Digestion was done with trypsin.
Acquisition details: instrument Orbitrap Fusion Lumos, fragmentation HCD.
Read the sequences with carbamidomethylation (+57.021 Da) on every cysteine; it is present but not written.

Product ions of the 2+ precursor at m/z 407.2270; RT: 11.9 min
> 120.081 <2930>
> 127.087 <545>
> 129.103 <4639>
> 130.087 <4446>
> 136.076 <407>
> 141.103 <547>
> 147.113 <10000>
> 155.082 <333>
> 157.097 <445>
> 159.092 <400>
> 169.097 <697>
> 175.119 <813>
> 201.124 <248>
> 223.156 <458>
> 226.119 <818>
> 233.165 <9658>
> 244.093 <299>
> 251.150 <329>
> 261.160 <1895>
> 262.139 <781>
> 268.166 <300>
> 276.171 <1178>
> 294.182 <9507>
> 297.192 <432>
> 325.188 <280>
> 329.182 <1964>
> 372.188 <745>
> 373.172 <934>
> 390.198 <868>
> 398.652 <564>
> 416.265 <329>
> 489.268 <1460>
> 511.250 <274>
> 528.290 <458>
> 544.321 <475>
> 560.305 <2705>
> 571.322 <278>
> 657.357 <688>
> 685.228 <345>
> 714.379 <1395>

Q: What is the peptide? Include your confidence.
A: VGPAVQDK
Probability: 99%

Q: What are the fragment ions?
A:
147.113 → y1
262.139 → y2
390.198 → y3
489.268 → y4
560.305 → y5
657.357 → y6
329.182 → y6(2+)
714.379 → y7
157.097 → b2
325.188 → b4
130.087 → y1-NH3
372.188 → y3-H2O
373.172 → y3-NH3
129.103 → a2
297.192 → a4
127.087 → internal-GP-CO
141.103 → internal-PA-CO
155.082 → internal-GP
169.097 → internal-PA
226.119 → internal-GPA
244.093 → internal-QD
268.166 → internal-PAV
511.250 → internal-PAVQD

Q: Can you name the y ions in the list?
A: y1, y2, y3, y4, y5, y6 and y7.

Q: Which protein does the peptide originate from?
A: 5-methyltetrahydrofolate:corrinoid/iron-sulfur protein co-methyltransferase (acsE, Q46389), residues 46 to 53; the same sequence is also encoded elsewhere (other genes: 1).

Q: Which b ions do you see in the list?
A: b2 and b4.

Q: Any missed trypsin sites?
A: No.